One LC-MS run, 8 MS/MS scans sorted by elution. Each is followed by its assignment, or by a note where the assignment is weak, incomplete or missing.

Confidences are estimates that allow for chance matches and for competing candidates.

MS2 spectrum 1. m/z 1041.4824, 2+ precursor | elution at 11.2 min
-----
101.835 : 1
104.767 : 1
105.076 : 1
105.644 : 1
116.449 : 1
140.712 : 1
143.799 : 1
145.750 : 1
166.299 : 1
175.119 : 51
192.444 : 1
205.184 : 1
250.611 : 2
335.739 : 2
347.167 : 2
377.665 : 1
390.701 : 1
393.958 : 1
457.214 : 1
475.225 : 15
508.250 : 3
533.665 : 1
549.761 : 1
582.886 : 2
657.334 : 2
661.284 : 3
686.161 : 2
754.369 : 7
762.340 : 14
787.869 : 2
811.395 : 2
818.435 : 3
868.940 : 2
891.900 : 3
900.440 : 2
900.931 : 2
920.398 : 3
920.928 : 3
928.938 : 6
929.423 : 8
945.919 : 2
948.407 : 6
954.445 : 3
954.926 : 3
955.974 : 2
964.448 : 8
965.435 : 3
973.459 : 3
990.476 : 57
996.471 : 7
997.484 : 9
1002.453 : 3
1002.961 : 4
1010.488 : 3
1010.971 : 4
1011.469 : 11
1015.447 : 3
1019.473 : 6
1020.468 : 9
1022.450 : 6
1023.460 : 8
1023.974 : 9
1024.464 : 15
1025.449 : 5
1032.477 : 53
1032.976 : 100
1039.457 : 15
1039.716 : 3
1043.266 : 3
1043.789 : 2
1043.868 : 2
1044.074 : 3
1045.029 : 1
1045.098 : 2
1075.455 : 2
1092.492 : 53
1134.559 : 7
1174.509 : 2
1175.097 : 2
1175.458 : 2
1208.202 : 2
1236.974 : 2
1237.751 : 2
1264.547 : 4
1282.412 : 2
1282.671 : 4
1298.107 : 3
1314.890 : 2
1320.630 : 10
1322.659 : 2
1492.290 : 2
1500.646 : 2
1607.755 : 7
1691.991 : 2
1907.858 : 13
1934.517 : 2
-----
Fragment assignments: none made
Plausible peptides: no peptide assigned
Neutral mass: 2080.950 Da

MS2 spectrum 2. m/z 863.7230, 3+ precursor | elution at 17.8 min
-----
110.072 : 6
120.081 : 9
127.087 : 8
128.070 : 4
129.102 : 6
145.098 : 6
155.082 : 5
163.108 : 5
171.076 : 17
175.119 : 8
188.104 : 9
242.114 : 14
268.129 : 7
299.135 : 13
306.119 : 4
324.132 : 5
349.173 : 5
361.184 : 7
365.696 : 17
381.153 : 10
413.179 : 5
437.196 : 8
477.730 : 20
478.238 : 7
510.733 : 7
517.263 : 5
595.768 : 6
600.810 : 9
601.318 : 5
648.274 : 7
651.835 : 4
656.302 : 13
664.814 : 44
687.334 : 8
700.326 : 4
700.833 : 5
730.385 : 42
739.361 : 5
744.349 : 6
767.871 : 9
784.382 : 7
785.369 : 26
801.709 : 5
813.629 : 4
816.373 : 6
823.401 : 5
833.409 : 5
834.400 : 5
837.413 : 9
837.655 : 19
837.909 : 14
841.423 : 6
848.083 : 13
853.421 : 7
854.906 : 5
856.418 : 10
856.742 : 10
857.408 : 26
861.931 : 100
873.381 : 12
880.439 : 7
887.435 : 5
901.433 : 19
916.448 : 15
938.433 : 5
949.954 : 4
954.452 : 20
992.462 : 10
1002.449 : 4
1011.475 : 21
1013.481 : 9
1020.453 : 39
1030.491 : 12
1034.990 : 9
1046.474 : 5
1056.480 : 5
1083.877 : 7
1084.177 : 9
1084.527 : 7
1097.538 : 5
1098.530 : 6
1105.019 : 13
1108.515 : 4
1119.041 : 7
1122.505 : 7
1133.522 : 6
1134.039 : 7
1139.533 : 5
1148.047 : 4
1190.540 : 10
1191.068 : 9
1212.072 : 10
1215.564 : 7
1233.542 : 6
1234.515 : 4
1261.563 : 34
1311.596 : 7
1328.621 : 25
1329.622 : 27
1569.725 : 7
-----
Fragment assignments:
175.12  y1
361.18  y3
730.39  y7
365.70  y7^2+
916.45  y9
1030.49  y10
1215.56  y12
1328.62  y13
664.81  y13^2+
700.33  y14^2+
1569.73  y16
785.37  y16^2+
1105.02  y23^2+
801.71  y25^3+
324.13  b3
381.15  b4
648.27  b7
816.37  b9
873.38  b10
437.20  b10^2+
1020.45  b11
510.73  b11^2+
595.77  b13^2+
1261.56  b14
841.42  y8-H2O
1311.60  y13-NH3
656.30  y13-NH3^2+
306.12  b3-H2O
1002.45  b11-H2O
992.46  a11
127.09  GP-CO internal
155.08  GP internal
171.08  P[+15.9949]G internal
242.11  P[+15.9949]GA internal
268.13  GPP[+15.9949] internal
299.14  P[+15.9949]GQ internal
413.18  P[+15.9949]GQN internal
110.07  H immonium
120.08  F immonium
700.83  y14^2+ isotope
1329.62  y13 isotope
Plausible peptides: {"GEHGPP[+15.9949]GPAGFP[+15.9949]GAP[+15.9949]GQNGEP[+15.9949]GAKGER": "70%"}
Neutral mass: 2588.147 Da

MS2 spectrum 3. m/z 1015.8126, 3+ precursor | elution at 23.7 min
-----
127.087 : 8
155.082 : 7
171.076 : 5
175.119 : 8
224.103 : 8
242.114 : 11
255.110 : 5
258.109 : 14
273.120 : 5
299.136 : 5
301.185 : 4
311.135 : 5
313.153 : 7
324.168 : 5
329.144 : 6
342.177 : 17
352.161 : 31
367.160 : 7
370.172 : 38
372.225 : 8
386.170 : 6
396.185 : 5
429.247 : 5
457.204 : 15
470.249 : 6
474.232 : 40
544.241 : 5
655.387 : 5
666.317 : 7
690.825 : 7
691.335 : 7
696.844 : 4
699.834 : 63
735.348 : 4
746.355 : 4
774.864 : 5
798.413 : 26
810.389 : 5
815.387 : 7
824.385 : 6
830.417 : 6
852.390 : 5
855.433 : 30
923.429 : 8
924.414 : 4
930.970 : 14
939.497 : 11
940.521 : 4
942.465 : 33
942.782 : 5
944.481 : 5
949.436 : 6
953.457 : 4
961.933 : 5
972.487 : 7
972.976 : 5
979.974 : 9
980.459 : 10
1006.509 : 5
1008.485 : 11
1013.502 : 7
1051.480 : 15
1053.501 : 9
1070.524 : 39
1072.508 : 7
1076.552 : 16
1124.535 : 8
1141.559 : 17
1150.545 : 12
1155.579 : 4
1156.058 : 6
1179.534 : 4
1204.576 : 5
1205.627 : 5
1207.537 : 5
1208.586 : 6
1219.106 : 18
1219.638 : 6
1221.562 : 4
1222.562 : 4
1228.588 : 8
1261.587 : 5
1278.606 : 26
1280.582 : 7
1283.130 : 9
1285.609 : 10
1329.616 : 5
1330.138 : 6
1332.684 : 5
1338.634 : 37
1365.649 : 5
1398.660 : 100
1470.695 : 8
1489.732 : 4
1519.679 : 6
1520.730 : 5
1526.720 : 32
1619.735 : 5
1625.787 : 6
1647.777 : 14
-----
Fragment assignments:
175.12  y1
474.23  y4
798.41  y8
855.43  y9
942.47  y10
1013.50  y11
1070.52  y12
1141.56  y13
1228.59  y14
1285.61  y15
1398.66  y16
699.83  y16^2+
735.35  y17^2+
1526.72  y18
1625.79  y19
1261.59  y29^2+
1338.63  y31^2+
155.08  b2
242.11  b3
299.14  b4
370.17  b5
1647.78  b20
824.39  b20^2+
457.20  y4-NH3
342.18  y7-H2O^2+
1053.50  y12-NH3
690.83  y16-H2O^2+
1365.65  y32-NH3^2+
224.10  b3-H2O
352.16  b5-H2O
815.39  b20-H2O^2+
127.09  a2
171.08  P[+15.9949]G internal
258.11  GEA internal
273.12  GSAG internal
313.15  PSGA internal
329.14  EAGA internal
367.16  PGPD internal
386.17  P[+15.9949]GSAG internal
Plausible peptides: {"GPSGAPGPDGNKGEAGAVGAP[+15.9949]GSAGASGPGGLP[+15.9949]GER": "75%"}
Neutral mass: 3044.416 Da

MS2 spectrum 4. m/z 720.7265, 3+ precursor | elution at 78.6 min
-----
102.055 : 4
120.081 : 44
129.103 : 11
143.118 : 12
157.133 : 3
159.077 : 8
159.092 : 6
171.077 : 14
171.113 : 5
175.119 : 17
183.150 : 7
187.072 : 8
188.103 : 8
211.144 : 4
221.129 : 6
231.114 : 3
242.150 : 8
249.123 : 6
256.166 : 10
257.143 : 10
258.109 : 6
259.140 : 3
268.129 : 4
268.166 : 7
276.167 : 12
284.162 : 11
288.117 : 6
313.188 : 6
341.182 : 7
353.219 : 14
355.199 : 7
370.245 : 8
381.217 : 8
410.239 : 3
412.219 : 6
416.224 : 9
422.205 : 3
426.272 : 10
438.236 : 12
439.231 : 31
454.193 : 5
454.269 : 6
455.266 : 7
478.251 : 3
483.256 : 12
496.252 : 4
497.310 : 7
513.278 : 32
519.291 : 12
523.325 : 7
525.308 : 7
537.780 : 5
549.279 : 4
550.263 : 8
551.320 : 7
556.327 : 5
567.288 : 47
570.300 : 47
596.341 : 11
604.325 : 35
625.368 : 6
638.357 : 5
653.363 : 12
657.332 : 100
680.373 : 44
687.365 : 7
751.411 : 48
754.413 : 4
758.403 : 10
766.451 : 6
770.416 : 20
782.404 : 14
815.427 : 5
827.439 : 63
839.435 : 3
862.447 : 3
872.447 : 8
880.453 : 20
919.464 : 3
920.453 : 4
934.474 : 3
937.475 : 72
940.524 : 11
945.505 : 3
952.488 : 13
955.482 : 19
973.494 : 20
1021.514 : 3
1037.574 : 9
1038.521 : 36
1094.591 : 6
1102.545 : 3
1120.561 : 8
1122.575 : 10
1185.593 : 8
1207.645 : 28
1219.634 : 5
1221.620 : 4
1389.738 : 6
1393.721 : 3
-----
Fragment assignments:
175.12  y1
171.11  b2
268.17  b3
454.27  b5
551.32  b6
513.28  y4-NH3
257.14  y4-NH3^2+
143.12  a2
426.27  a5
523.33  a6
Plausible peptides: {"LGPVSPAPSQPNSQIRQNIR picked at isotope +1": "35%"}
Neutral mass: 2159.158 Da (M+1 peak)

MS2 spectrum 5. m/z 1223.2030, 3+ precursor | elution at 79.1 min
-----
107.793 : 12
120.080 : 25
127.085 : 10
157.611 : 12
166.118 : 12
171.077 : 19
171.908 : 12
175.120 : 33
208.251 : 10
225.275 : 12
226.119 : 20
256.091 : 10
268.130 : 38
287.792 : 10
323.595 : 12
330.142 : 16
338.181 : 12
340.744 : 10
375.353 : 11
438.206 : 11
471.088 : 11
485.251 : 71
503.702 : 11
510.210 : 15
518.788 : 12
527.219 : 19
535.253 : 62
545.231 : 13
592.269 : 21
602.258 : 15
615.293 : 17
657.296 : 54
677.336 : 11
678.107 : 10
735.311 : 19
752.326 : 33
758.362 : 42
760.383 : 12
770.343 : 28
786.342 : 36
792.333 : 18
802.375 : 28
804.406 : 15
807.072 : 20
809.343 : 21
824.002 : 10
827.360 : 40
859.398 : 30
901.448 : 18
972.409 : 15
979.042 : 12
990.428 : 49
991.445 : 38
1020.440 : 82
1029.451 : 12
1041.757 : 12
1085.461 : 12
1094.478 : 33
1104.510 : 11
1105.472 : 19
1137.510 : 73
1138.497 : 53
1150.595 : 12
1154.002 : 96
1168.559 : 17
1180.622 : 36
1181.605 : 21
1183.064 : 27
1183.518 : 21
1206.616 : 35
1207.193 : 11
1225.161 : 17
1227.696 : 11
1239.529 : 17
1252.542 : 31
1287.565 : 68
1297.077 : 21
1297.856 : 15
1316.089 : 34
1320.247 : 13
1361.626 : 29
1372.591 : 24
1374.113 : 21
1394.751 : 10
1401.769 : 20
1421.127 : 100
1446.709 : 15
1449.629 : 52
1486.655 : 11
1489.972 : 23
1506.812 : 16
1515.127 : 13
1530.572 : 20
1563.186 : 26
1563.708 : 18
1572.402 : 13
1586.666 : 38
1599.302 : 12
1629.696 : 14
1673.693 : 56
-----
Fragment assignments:
175.12  y1
338.18  y2
485.25  y3
657.30  y5
786.34  y6
990.43  y8
1137.51  y9
1252.54  y10
1586.67  y14
1673.69  y15
1020.44  y19^2+
1105.47  y21^2+
1154.00  y22^2+
1287.57  y25^2+
1316.09  y26^2+
1372.59  y27^2+
1421.13  y28^2+
1449.63  y29^2+
330.14  b4
545.23  b6
602.26  b7
770.34  b9
827.36  b10
1094.48  b13
1361.63  b16
972.41  y8-H2O
256.09  b3-NH3
527.22  b6-H2O
752.33  b9-H2O
809.34  b10-H2O
171.08  P[+15.9949]G internal
226.12  GPA internal
268.13  GPP[+15.9949] internal
535.25  PP[+15.9949]GPP[+15.9949]G internal
120.08  F immonium
Plausible peptides: {"GSQGSQGPAGPP[+15.9949]GPP[+15.9949]GPP[+15.9949]GPP[+15.9949]GVSGGGYDFGFEGDFYR": "60%"}
Neutral mass: 3666.587 Da

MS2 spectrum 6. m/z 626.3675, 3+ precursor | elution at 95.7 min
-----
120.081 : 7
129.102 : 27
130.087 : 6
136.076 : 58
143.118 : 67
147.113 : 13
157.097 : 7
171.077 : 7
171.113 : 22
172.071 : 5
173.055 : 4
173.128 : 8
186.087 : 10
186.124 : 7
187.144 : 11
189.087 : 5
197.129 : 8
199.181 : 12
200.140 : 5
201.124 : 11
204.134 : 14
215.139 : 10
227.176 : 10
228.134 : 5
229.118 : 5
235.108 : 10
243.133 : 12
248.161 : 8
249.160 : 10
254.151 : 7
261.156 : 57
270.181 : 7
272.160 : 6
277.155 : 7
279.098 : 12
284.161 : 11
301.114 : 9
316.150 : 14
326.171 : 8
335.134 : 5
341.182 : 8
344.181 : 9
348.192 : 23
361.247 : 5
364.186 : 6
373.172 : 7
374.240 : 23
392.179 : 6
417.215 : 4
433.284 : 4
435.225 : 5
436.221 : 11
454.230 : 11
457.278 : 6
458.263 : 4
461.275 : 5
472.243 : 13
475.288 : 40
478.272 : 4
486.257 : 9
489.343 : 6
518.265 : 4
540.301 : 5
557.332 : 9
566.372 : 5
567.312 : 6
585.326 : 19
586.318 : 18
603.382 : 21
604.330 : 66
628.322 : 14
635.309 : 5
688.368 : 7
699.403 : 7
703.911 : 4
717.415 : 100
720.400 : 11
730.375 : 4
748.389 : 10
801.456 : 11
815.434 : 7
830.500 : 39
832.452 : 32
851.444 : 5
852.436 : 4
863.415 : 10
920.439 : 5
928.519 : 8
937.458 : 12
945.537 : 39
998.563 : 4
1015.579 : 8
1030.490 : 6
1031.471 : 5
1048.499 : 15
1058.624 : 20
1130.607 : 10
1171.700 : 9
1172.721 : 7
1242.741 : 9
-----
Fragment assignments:
147.11  y1
248.16  y2
361.25  y3
489.34  y4
603.38  y5
717.42  y6
832.45  y7
945.54  y8
1058.62  y9
1171.70  y10
1242.74  y11
171.11  b2
272.16  b3
129.10  y1-H2O
130.09  y1-NH3
699.40  y6-H2O
815.43  y7-NH3
928.52  y8-NH3
254.15  b3-H2O
341.18  b4-H2O
688.37  b7-H2O
801.46  b8-H2O
143.12  a2
348.19  LYA internal
364.19  SLY internal
435.23  SLYA internal
457.28  NKLT internal
461.28  LYAL internal
136.08  Y immonium
Plausible peptides: {"GLTSLYALILN[+0.9840]NNKLTK": "80%", "GLTSLYALILNN[+0.9840]NKLTK": "20%"}
Protein: Asporin (Aspn, Q99MQ4); Residues: 117-133; Neutral mass: 1876.081 Da

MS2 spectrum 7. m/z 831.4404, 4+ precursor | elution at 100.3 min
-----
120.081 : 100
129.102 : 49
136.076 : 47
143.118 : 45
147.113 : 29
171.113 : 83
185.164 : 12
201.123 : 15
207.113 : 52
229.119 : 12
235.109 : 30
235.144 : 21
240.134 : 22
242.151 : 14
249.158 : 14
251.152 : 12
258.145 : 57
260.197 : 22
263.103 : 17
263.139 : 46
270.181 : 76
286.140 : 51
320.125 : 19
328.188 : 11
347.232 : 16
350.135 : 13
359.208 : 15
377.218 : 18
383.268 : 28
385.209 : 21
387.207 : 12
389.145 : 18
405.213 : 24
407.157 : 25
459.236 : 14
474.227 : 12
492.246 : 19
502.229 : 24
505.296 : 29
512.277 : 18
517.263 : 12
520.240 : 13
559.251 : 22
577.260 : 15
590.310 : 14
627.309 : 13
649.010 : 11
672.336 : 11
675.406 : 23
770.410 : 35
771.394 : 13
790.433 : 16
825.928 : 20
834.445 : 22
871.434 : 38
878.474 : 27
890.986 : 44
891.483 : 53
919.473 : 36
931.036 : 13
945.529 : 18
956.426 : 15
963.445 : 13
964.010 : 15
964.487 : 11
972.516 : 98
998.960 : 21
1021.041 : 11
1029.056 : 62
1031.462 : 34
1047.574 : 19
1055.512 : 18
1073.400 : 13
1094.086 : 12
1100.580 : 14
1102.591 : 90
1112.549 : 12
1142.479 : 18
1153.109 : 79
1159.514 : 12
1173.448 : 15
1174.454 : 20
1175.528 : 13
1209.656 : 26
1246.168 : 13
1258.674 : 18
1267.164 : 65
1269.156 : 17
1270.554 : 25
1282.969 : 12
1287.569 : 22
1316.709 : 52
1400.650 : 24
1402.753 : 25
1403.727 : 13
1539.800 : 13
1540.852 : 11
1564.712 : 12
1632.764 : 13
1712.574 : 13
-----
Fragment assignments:
147.11  y1
260.20  y2
347.23  y3
505.30  y5
675.41  y7
790.43  y8
919.47  y9
1047.57  y10
1402.75  y13
1539.80  y14
770.41  y14^2+
834.45  y15^2+
890.99  y16^2+
972.52  y17^2+
1029.06  y18^2+
1102.59  y19^2+
1153.11  y20^2+
1209.66  y21^2+
1267.16  y22^2+
1316.71  y23^2+
171.11  b2
258.15  b3
405.21  b4
520.24  b5
577.26  b6
129.10  y1-H2O
201.12  y4-NH3^2+
825.93  y15-NH3^2+
964.01  y17-NH3^2+
1094.09  y19-NH3^2+
240.13  b3-H2O
387.21  b4-H2O
502.23  b5-H2O
559.25  b6-H2O
672.34  b7-H2O
771.39  b8-H2O
143.12  a2
377.22  a4
492.25  a5
207.11  SF-CO internal
229.12  N[+0.9840]L internal
235.11  SF internal
242.15  LQ internal
263.10  FD internal
270.18  GLV internal
286.14  DGL internal
320.13  FDG internal
328.19  LVN[+0.9840] internal
350.14  SFD internal
385.21  DGLV internal
407.16  GSFD internal
120.08  F immonium
136.08  Y immonium
891.48  y16^2+ isotope
Plausible peptides: {"LGSFDGLVN[+0.9840]LTFIYLQHNQLKEDAVSASLK picked at isotope +1": "90%"}
Mods: deamidation on N9; Bond coverage: 24 of 29; Protein: Lumican (Lum, P51885); Residues: 152-181; Neutral mass: 3321.732 Da (M+1 peak)

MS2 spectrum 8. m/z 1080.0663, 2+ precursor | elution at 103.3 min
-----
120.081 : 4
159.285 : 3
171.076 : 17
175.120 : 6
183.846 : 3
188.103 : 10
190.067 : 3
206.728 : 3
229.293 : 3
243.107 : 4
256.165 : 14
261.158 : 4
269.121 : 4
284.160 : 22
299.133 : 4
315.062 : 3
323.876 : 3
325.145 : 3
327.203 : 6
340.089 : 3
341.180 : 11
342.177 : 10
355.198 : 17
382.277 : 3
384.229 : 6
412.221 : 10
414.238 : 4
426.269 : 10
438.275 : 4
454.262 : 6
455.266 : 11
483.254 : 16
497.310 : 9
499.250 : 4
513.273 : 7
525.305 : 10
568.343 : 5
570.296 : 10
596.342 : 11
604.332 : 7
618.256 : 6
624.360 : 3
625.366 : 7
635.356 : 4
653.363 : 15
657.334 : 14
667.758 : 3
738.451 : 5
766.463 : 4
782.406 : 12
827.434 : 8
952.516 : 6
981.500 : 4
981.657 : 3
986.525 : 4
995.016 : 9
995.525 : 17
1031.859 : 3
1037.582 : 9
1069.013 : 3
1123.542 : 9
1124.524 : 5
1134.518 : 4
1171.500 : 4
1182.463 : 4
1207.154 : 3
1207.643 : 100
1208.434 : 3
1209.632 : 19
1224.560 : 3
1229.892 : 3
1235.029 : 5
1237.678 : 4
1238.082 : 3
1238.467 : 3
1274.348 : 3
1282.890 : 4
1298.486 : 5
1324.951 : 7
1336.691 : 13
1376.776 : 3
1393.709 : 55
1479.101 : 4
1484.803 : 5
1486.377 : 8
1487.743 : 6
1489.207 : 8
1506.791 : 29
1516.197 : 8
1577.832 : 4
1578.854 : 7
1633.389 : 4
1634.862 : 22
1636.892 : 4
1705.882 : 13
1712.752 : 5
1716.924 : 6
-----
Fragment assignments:
175.12  y1
513.27  y5
570.30  y6
657.33  y7
827.43  y9
1037.58  y11
1207.64  y13
604.33  y13^2+
1336.69  y14
1393.71  y15
1506.79  y16
1577.83  y17
1634.86  y18
1705.88  y19
995.02  y22^2+
284.16  b3
341.18  b4
454.26  b5
525.31  b6
653.36  b8
952.52  b11
986.53  y22-NH3^2+
635.36  b8-H2O
1484.80  b17-H2O
256.17  a3
426.27  a5
497.31  a6
625.37  a8
171.08  P[+15.9949]G internal
355.20  P[+15.9949]GIA internal
412.22  P[+15.9949]GIAG internal
483.25  P[+15.9949]GIAGA internal
995.53  y22^2+ isotope
Plausible peptides: {"GLP[+15.9949]GIAGALGEP[+15.9949]GPLGISGPP[+15.9949]GAR": "35%"}
Neutral mass: 2158.118 Da

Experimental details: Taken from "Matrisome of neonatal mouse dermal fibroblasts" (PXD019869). Species of origin: Mus musculus. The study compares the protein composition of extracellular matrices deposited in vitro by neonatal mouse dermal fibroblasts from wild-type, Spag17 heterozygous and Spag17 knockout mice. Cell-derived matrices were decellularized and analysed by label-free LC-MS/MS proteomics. Conditions of this sample: material: extracellular matrix deposited by neonatal dermal fibroblasts; genotype: wild type; extract: decellularized matrix, urea solubilized, deglycosylated, Lys-C/trypsin digest. The protein sample was treated with trypsin for digestion. For these measurements the instrument was LTQ Orbitrap Velos.